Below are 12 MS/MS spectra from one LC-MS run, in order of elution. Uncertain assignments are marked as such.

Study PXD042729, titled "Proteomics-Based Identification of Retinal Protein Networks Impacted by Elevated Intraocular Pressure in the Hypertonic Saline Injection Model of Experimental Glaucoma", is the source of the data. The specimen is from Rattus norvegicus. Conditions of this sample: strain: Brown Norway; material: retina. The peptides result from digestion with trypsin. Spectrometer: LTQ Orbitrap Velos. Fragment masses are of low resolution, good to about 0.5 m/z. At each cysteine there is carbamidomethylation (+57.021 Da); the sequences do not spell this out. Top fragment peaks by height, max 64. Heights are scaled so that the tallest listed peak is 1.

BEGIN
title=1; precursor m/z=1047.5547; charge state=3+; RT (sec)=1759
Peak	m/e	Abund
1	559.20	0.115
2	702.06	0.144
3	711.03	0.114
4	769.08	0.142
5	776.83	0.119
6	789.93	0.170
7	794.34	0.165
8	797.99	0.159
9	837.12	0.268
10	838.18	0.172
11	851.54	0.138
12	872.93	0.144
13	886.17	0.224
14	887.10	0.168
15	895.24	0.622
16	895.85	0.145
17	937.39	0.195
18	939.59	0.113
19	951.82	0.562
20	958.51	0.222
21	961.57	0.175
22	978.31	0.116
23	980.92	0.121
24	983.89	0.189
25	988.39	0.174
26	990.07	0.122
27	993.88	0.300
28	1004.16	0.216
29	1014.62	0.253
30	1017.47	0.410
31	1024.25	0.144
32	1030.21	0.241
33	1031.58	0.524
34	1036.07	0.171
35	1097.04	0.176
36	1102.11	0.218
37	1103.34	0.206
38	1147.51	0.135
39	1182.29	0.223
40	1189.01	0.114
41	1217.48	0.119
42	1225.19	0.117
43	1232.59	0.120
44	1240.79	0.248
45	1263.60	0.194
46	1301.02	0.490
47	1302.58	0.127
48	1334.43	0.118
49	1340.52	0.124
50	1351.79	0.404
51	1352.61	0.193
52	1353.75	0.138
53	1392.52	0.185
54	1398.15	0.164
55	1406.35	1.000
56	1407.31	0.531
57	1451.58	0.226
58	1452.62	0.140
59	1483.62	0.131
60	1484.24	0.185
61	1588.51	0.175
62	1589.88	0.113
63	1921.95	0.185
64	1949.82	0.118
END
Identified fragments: no assignments
Suggested sequence: none found
Precursor neutral mass: 3139.642 Da

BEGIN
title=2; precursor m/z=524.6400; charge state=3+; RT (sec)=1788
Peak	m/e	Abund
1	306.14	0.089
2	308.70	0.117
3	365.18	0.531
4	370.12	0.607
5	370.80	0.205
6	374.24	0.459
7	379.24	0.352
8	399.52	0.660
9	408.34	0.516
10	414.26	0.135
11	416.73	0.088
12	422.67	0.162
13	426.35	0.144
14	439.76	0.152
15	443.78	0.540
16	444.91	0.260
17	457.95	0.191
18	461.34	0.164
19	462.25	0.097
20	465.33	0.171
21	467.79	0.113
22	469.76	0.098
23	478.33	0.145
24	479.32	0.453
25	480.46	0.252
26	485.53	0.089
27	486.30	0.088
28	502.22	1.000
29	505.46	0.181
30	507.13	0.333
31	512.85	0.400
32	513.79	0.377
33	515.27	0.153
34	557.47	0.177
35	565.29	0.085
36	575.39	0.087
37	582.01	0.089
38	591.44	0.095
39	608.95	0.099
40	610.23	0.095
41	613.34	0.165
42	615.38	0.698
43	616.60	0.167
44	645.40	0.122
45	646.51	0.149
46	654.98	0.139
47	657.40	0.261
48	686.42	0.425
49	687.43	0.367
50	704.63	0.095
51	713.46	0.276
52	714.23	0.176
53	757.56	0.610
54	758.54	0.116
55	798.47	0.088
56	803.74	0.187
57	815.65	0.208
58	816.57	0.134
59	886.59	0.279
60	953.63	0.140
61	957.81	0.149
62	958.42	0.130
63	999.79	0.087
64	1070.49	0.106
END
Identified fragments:
y3	374.24
b7^2	379.24
y7^2	408.34
b8^2	443.78
y8^2	457.95
b9^2	479.32
y4	502.22
b5	557.47
y5	615.38
y6	686.42
b13^2	713.46
b7	757.56
b7+i	758.54
y7	815.65
y7+i	816.57
b8	886.59
b10	1070.49
Suggested sequence: IKDLSTVEALQNLK
Est. probability: 90%
Elemental formula: C69H122N18O23; Mass error: +3.3 ppm; Precursor neutral mass: 1570.898 Da

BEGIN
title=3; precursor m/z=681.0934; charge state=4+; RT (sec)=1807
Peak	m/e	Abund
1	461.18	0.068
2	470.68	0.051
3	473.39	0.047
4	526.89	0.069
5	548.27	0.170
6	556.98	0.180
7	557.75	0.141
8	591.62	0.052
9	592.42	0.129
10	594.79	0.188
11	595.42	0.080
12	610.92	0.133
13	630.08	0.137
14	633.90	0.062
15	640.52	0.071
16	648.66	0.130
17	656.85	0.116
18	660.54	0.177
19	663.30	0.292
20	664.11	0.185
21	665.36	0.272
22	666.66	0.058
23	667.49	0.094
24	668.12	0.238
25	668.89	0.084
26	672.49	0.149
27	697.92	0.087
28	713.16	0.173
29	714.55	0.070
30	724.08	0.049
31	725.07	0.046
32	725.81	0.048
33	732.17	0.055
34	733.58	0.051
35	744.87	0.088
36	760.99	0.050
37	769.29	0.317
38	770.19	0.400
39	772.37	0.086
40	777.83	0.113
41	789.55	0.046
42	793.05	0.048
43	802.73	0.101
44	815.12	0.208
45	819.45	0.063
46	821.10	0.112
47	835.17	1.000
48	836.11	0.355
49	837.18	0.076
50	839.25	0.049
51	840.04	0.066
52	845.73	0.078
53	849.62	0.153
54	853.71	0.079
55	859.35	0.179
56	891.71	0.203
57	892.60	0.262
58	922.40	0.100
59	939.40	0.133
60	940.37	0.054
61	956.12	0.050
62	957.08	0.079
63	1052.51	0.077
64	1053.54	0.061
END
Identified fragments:
y5	548.27
y10^2	592.42
y11^2 or b11^2	648.66
y6	663.30
b6-H2O	665.36
b12^2 or y12^2	713.16
b13^2	769.29
y13^2	770.19
b14^2	835.17
b15^2	891.71
y8-NH3 or b8-H2O	922.40
y8	939.40
y9	1052.51
y9+i	1053.54
Suggested sequence: KLNVVEQEKIDQLMIEM(ox)DGTENK at M+1
Est. probability: 90%
Elemental formula: C114H194N30O42S2; Precursor neutral mass: 2720.344 Da (M+1 peak)

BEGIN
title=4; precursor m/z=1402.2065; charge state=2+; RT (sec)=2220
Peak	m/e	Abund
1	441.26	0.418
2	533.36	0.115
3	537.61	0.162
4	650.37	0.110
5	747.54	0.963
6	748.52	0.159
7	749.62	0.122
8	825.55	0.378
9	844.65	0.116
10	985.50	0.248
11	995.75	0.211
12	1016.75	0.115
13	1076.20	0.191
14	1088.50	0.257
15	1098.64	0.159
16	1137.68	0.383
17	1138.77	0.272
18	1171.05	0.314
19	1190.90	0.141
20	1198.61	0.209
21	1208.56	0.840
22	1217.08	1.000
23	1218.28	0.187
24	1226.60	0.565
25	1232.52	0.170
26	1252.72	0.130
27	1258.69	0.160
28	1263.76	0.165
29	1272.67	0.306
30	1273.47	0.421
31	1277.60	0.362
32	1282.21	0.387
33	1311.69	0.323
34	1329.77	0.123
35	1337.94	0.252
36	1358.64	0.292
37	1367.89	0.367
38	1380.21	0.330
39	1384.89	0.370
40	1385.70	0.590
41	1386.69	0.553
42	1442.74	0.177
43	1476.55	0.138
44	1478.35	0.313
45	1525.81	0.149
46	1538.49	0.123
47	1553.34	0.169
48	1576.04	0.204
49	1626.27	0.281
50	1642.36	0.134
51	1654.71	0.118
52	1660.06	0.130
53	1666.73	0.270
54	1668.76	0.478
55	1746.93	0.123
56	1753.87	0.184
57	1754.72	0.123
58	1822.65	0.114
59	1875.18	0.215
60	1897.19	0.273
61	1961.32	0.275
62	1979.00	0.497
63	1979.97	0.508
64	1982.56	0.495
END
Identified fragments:
y7	747.54
y7+i	748.52
b7	825.55
y11	1137.68
y11+i	1138.77
a12	1198.61
y24^2	1217.08
b12	1226.60
y12	1252.72
b25^2 or y25-H2O^2	1272.67
b16	1666.73
b17	1753.87
b17+i	1754.72
y20	1979.00
y20+i	1979.97
Suggested sequence: KIEPELDGSSAVTSHDSSTN(deam)GLIGFIK
Est. probability: 85%
Elemental formula: C121H195N31O45; Mass error: +2.2 ppm; Precursor neutral mass: 2802.398 Da

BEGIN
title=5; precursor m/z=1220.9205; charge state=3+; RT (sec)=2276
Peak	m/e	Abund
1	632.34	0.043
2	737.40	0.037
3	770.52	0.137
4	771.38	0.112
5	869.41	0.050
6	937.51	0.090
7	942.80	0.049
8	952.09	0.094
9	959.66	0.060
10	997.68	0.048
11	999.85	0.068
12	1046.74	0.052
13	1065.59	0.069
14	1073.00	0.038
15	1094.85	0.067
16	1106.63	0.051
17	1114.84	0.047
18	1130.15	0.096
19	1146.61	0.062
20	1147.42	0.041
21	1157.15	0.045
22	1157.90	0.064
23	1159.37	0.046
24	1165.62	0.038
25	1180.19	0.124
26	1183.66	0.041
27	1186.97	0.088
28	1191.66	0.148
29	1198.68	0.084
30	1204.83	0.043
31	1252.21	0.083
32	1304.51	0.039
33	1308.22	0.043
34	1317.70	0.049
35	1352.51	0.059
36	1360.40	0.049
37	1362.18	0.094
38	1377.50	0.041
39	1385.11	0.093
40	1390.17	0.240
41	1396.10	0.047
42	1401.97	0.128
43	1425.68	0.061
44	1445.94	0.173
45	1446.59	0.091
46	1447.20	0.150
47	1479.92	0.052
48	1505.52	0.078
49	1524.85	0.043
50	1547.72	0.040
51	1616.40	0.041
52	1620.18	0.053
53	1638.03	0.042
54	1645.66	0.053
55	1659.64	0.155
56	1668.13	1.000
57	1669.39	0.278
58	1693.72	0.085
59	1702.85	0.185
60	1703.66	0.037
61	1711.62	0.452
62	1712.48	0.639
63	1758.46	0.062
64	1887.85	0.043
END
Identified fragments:
y7	770.52
y8	869.41
y20^2	1130.15
b11-H2O	1183.66
b23^2	1252.21
y24^2	1360.40
b25^2	1396.10
y25^2	1425.68
b26^2	1445.94
y30^2	1668.13
y31^2	1711.62
b18	1887.85
Suggested sequence: THSPQTSAMLFTVDNEAGKITCLCQVPQNAANR at M+1
Est. probability: 70%
Other candidates: THSPQTSAMLFTVDN(deam)EAGKITCLCQVPQNAANR, 10%
Precursor neutral mass: 3659.740 Da (M+1 peak)

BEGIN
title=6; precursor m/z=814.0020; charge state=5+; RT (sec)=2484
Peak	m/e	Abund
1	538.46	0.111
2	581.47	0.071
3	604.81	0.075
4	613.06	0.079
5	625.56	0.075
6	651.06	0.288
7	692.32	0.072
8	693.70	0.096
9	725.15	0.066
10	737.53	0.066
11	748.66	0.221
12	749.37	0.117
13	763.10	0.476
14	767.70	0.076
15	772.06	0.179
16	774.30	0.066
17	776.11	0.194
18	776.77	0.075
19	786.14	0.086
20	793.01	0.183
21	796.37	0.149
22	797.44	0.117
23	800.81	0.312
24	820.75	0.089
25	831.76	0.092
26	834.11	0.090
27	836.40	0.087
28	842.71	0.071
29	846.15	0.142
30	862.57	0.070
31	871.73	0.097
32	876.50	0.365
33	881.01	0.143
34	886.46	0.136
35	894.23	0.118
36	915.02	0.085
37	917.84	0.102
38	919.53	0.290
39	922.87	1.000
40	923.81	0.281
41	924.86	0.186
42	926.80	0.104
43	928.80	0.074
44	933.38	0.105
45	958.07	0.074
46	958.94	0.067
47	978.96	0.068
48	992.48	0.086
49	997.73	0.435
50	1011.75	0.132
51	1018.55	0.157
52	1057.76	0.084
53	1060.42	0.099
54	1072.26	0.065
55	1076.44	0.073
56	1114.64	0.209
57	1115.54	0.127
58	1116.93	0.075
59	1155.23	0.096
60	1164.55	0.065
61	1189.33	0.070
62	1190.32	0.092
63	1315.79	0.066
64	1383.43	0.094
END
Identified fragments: no assignments
Suggested sequence: unassigned
Precursor neutral mass: 4064.974 Da

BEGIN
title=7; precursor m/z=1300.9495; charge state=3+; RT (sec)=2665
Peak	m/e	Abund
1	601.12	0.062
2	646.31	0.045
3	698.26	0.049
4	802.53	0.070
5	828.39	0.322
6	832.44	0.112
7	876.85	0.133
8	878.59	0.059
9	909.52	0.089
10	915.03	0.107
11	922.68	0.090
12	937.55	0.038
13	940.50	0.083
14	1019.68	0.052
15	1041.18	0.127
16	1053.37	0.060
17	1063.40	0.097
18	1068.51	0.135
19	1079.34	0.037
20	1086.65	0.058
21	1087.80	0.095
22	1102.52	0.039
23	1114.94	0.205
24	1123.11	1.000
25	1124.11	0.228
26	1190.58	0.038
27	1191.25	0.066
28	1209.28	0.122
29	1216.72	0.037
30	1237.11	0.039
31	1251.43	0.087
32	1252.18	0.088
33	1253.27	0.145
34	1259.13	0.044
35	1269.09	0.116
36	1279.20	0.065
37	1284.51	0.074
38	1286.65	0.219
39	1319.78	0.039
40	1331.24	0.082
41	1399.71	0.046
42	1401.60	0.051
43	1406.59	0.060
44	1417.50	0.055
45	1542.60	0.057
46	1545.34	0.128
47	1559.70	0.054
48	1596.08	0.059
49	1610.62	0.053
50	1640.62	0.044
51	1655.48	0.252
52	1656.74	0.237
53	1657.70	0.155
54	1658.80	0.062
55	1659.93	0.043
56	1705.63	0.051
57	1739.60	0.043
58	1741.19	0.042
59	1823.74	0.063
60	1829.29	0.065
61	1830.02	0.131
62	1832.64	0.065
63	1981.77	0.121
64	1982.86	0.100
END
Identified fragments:
y5	601.12
b14^2	828.39
b15^2	876.85
b18^2	1041.18
y9-H2O	1068.51
y20^2	1123.11
y22^2	1209.28
b22^2	1251.43
y11	1286.65
y12	1399.71
b27^2	1545.34
b14	1655.48
y15	1656.74
y15+i	1657.70
b16-NH3	1832.64
Suggested sequence: KYEATLEKCCAEGDPPACYGTVLAEFQPLVEEPK at M+1
Est. probability: 90%
Elemental formula: C171H263N41O57S3; Precursor neutral mass: 3899.827 Da (M+1 peak)

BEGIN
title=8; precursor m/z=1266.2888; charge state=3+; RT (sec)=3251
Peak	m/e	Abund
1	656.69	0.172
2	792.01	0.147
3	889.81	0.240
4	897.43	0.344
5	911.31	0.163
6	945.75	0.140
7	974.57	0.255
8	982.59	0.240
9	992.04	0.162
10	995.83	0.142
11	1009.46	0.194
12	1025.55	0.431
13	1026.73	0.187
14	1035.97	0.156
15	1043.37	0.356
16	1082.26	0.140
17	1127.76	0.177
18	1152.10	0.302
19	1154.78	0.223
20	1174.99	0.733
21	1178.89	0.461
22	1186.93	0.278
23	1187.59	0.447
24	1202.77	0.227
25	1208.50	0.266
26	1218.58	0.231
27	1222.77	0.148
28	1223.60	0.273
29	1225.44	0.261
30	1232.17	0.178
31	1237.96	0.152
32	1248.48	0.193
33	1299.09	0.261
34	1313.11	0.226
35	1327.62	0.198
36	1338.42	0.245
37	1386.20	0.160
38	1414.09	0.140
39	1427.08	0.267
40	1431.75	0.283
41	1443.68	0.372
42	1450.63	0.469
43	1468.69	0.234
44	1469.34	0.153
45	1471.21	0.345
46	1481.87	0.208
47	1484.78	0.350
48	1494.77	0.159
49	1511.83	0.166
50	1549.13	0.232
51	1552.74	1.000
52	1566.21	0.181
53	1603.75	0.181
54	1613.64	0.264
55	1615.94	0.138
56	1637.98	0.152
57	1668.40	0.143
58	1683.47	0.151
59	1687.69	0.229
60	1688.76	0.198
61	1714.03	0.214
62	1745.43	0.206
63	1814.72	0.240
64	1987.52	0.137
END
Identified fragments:
b19-H2O^2	982.59
y9	1025.55
y9+i	1026.73
b21-H2O^2	1082.26
y32^3	1174.99
y11-NH3	1208.50
y11	1225.44
b12	1327.62
b26^2	1386.20
b27^2	1443.68
b14-NH3	1494.77
b14	1511.83
y29-H2O^2	1603.75
y16	1814.72
Suggested sequence: AMAAINERPIIFALSNPTAQAECTAEDAYTLTEGR at M+1
Est. probability: 50%
Other candidates: AMAAINERPIIFALSN(deam)PTAQAECTAEDAYTLTEGR, 5%
The 1 Da shift has two readings: isotope or deamidation.
Precursor neutral mass: 3795.845 Da (M+1 peak)

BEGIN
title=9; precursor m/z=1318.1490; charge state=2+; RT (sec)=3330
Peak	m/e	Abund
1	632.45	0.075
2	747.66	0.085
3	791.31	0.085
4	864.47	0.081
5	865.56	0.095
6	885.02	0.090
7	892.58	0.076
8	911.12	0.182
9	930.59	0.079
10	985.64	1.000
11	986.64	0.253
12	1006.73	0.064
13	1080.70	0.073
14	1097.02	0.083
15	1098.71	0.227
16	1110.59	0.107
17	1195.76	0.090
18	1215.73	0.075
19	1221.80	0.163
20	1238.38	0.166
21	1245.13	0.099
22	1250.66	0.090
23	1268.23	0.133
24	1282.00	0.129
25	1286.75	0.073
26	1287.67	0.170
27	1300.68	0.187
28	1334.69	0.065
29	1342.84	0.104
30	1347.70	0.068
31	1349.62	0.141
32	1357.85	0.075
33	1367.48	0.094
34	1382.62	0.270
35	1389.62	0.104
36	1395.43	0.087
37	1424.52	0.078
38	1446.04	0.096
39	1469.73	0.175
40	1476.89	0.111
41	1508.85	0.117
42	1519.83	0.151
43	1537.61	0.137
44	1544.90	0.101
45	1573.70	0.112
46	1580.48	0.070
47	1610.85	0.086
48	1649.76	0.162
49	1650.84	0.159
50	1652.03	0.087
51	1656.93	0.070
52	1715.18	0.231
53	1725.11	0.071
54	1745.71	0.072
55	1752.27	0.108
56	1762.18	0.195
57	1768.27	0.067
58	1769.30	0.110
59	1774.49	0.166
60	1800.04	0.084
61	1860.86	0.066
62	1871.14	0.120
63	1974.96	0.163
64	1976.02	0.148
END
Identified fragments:
a6	632.45
y9	985.64
y9+i	986.64
y10-H2O	1080.70
y10	1098.71
y12	1286.75
b12	1349.62
b13-NH3	1389.62
b14-H2O	1519.83
b14	1537.61
y14	1544.90
b15	1650.84
b15+i	1652.03
y15-NH3	1656.93
b18-NH3	1974.96
y18	1976.02
Suggested sequence: QLFALSCAAEEQ(deam)GMLPEDLSGVIR
Est. probability: 35%
Other candidates: Q(deam)LFALSCAAEEQGMLPEDLSGVIR, 20%
The site of the modification is ambiguous.
Precursor neutral mass: 2634.283 Da

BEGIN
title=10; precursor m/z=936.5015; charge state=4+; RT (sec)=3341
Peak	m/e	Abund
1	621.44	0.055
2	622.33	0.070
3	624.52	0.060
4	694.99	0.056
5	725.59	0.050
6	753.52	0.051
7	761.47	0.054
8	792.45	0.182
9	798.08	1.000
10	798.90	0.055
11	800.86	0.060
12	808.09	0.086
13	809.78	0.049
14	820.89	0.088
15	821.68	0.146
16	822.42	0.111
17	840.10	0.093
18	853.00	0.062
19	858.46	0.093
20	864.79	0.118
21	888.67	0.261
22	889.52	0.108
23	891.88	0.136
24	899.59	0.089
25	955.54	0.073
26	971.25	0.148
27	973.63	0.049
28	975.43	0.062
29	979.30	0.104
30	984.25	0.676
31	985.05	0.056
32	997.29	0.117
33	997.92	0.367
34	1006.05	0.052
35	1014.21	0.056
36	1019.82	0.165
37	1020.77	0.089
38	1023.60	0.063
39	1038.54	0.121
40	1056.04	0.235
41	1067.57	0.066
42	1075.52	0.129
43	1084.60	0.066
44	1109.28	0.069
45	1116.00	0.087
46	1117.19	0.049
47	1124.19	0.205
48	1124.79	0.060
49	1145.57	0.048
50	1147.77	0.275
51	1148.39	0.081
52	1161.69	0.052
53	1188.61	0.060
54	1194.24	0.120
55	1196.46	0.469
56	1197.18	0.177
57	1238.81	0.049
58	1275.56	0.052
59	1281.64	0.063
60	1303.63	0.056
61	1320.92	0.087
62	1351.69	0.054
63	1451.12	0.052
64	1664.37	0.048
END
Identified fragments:
b5	624.52
b6	753.52
y21^3	798.08
y22^3	821.68
a7	822.42
y23^3	864.79
b16^2	888.67
y17^2	984.25
y27^3	997.29
y18^2	1019.82
b9	1038.54
y20^2	1147.77
y21^2	1196.46
b12	1351.69
Suggested sequence: LFISYEPSTLEAPQQAPALTDLTREELLAQIQR at M+1
Est. probability: 85%
Elemental formula: C167H269N43O54; Precursor neutral mass: 3741.977 Da (M+1 peak)

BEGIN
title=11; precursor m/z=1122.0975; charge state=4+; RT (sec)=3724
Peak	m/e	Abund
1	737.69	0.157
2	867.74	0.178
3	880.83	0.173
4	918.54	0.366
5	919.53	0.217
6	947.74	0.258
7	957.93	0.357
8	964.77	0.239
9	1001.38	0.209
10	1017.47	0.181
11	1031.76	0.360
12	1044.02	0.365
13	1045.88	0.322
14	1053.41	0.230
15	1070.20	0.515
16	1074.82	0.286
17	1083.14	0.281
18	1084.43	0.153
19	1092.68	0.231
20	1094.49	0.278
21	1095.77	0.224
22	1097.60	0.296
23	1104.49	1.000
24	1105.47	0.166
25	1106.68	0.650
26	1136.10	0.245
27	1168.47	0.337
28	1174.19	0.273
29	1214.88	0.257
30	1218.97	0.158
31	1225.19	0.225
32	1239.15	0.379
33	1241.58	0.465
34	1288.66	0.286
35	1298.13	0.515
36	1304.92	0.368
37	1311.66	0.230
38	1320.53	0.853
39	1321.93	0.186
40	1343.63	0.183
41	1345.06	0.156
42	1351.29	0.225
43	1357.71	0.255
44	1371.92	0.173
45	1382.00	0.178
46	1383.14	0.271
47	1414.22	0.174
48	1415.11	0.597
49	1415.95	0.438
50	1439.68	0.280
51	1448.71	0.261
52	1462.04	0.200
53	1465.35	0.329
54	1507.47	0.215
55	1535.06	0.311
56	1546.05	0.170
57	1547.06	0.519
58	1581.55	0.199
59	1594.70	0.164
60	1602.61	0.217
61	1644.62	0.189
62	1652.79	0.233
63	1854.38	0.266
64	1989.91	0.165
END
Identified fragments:
b25^3	918.54
y27^3	1031.76
y19^2	1044.02
b20^2	1136.10
y22^2	1239.15
b23^2	1298.13
y23^2 or y35^3	1320.53
y26^2	1465.35
y27^2	1547.06
y29^2	1652.79
y18	1989.91
Suggested sequence: IKVSVEQIANVVLYSSDYYVKPVASEETQEKVQPN(deam)STLTK
Est. probability: 35%
Other candidates: IKVSVEQIANVVLYSSDYYVKPVASEETQ(deam)EKVQPNSTLTK, 20%; IKVSVEQIANVVLYSSDYYVKPVASEETQEKVQ(deam)PNSTLTK, 20%; IKVSVEQIANVVLYSSDYYVKPVASEETQEKVQPNSTLTK at M+1, 10%
Precursor neutral mass: 4484.361 Da

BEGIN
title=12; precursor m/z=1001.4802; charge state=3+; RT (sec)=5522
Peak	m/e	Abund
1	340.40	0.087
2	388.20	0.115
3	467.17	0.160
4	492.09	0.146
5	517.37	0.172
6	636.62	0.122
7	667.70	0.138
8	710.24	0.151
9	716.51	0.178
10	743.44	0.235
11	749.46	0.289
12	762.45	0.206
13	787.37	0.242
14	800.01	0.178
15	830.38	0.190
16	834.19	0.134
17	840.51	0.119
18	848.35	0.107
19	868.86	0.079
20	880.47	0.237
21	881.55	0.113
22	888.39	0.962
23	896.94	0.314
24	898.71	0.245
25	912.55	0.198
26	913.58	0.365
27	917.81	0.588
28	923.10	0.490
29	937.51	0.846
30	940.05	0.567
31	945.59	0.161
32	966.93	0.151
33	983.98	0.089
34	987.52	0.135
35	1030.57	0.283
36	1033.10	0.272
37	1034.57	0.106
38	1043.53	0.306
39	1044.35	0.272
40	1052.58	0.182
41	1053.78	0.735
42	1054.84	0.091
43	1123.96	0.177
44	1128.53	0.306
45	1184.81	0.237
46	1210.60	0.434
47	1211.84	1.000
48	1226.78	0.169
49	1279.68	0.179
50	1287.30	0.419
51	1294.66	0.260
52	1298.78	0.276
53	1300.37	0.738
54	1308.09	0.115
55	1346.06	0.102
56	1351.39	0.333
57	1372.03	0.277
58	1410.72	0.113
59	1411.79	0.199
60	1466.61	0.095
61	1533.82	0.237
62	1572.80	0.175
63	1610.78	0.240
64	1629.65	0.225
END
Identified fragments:
y4	388.20
y5-H2O	517.37
y7	749.46
b7	830.38
b15^2	840.51
y8	880.47
y8+i	881.55
b16^2	896.94
y18-H2O^2	912.55
y9	937.51
b8	945.59
y10-H2O	1034.57
y10	1052.58
y12	1210.60
b24^2	1308.09
b25^2	1351.39
y14	1410.72
Suggested sequence: YRLPSNVDQ(deam)SALSCSLSADGMLTFSGPK
Est. probability: 70%
Other candidates: YRLPSN(deam)VDQSALSCSLSADGMLTFSGPK, 10%; YRLPSNVDQSALSCSLSADGMLTFSGPK at M+1, 5%
Precursor neutral mass: 3001.419 Da